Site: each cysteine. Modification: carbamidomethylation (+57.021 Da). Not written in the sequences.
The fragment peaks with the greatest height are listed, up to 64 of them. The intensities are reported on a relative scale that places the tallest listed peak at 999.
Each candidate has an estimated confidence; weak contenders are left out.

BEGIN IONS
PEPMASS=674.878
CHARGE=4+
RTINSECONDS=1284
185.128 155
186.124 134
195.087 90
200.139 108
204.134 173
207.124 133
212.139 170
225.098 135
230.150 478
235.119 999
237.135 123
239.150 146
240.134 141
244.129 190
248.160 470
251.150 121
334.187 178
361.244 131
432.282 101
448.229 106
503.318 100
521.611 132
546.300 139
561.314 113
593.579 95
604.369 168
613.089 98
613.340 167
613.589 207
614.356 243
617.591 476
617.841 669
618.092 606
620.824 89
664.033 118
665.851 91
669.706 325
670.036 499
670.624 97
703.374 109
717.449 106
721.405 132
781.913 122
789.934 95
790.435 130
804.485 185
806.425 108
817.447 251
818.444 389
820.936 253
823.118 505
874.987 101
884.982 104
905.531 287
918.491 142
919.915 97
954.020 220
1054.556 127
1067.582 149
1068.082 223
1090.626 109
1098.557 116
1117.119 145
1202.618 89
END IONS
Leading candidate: TKPHVNIGTIGHVDHGKTSLTAAITK, probability 99%
Modified residues: none; Molecular formula: C118H198N36O36; Monoisotopic mass: 2695.4769 Da; Explained intensity: 55%; Bond coverage: 17 of 25; Species: Acetivibrio thermocellus; Observed mass: 2695.483 Da; Stretches of unproven order: T1-K2, P3-H4, N6-I7, G8-T9, V13-D14, H15-K17, T25-K26
Fragment annotation:
  212.139 b2-H2O
  230.150 b2
  244.129 int(TAA)
  248.160 y2
  334.187 int(PHV)
  361.244 y3
  432.282 y4
  448.229 int(PHVN)
  503.318 y5
  546.300 b5-NH3
  561.314 int(PHVNI)
  604.369 y6
  614.356 y12++
  617.591 y24++++
  617.841 y24++++ M+1
  618.092 y24++++ M+2
  670.624 precursor-NH3++++
  717.449 y7
  721.405 y14++
  789.934 y15++
  790.435 y15++ M+1
  804.485 y8
  818.444 y16++
  823.118 y24+++
  874.987 y17++
  905.531 y9
  954.020 y19++
  1067.582 y21++
  1068.082 y21++ M+1
  1117.119 y22++

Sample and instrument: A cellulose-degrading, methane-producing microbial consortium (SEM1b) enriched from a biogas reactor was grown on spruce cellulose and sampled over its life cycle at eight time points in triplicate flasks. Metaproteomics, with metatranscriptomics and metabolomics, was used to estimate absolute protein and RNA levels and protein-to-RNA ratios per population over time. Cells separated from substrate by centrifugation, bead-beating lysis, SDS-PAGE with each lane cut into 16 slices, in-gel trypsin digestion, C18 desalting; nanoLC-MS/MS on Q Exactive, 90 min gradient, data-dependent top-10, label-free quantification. The peptides come from proteins digested with trypsin. Instrument used: Q Exactive. Fragmentation used: HCD.